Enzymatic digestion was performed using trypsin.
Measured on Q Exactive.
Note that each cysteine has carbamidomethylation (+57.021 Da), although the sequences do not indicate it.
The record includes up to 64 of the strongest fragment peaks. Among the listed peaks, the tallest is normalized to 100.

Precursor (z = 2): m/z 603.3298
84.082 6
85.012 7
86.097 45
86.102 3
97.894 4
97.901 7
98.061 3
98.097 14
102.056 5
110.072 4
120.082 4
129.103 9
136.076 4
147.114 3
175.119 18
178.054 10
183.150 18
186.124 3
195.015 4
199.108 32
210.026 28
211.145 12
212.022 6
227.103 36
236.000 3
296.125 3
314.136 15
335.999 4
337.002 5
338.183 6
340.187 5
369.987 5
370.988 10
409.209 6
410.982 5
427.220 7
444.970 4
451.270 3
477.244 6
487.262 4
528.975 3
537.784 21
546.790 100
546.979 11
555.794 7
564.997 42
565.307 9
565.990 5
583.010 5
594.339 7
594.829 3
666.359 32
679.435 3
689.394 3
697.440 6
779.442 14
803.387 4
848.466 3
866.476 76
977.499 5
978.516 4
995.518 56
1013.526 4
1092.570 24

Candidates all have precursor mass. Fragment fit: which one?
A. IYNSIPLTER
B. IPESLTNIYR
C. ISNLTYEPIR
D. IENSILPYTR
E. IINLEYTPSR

Answer: B

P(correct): 0.99
Annotation:
m/z 86.097: imm. L/I
m/z 102.056: imm. E
m/z 136.076: imm. Y
m/z 175.119: y1
m/z 183.150: a2
m/z 199.108: int. PE-CO
m/z 211.145: b2
m/z 227.103: int. PE
m/z 296.125: int. PES-H2O
m/z 314.136: int. PES
m/z 338.183: y2
m/z 340.187: b3
m/z 409.209: b4-H2O
m/z 427.220: b4
m/z 451.270: y3
m/z 537.784: y9-H2O(2+)
m/z 546.790: y9(2+)
m/z 565.307: y4
m/z 666.359: y5
m/z 779.442: y6
m/z 848.466: y7-H2O
m/z 866.476: y7
m/z 977.499: y8-H2O
m/z 995.518: y8
m/z 1013.526: b9-H2O
m/z 1092.570: y9